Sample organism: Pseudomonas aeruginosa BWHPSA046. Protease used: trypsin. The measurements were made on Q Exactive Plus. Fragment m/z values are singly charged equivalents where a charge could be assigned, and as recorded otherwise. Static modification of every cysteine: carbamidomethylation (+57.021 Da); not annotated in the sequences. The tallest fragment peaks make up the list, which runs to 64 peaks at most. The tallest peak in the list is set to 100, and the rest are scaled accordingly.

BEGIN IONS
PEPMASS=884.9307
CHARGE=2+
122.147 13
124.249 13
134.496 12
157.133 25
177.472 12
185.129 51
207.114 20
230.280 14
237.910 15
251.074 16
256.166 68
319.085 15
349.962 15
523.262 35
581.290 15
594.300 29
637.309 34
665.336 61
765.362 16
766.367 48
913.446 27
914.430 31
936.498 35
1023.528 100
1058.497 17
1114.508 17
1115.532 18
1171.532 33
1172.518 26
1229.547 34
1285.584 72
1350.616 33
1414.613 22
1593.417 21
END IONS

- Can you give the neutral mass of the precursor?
  1767.847 Da; that is (m/z − 1.00728) times 2.

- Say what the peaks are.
  y4 523.26
y5 594.30
y6 665.34
y9 936.50
y10 1023.53
b2 185.13
b3 256.17
a2 157.13

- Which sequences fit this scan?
  AIAVDM(+15.99)ESGTIAAQGYR (0.99)